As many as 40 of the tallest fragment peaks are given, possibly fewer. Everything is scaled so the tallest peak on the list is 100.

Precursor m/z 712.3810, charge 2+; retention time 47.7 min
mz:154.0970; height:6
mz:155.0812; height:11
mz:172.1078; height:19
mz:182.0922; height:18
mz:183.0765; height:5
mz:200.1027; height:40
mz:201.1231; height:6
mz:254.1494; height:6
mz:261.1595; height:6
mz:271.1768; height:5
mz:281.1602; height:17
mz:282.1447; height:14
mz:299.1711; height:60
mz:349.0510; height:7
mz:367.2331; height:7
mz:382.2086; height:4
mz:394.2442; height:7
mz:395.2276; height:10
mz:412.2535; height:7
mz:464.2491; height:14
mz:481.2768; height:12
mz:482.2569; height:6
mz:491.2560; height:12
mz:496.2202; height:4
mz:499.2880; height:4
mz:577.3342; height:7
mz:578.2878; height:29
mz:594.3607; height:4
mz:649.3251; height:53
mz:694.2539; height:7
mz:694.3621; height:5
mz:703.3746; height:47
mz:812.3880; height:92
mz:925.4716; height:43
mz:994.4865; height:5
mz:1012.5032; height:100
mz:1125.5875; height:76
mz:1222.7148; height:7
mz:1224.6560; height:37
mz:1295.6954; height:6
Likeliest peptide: QAVLSLYASGRTTG
Confidence in the match: near certain
Modified residues: none
Monoisotopic mass: 1422.7467 Da
Cleavages seen: 9 of 13
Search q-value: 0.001
Stretches of unproven order: G10-G14
Ion assignments: 1012.5032 y(10), 812.3880 y(8), 1125.5875 y(11), 299.1711 b(3), 649.3251 y(7), 703.3746 precursor-H2O++, 925.4716 y(9), 200.1027 b(2), 1224.6560 y(12), 578.2878 y(6), 172.1078 a(2), 182.0922 b(2)-H2O, 281.1602 b(3)-H2O, 282.1447 b(3)-NH3, 491.2560 y(5), 481.2768 b(5)-H2O, 395.2276 b(4)-NH3, 394.2442 b(4)-H2O, 412.2535 b(4), 482.2569 b(5)-NH3, 201.1231 internal-LS, 1295.6954 y(13), 271.1768 a(3), 183.0765 b(2)-NH3, 994.4865 y(10)-H2O, 594.3607 b(6)-H2O, 499.2880 b(5)

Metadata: Species of origin: Homo sapiens. W6/32 immunoprecipitation of MHC class I from CHAPS lysates, TFA elution, split onto C18 Sep-Pak with 5/20/35/50% ACN or sequential elution, C18 desalting; nanoLC (EASY-nLC 1200, C18-AQ, 44 min) on Orbitrap Exploris 480 / Q Exactive, DDA. Sample details: strain: LP-1; material: cell line MHC class I immunopeptides; extract: sequential acetonitrile elution (mix). Take into account that no protease digestion was applied to these peptides. The technique used to fragment the peptides was HCD.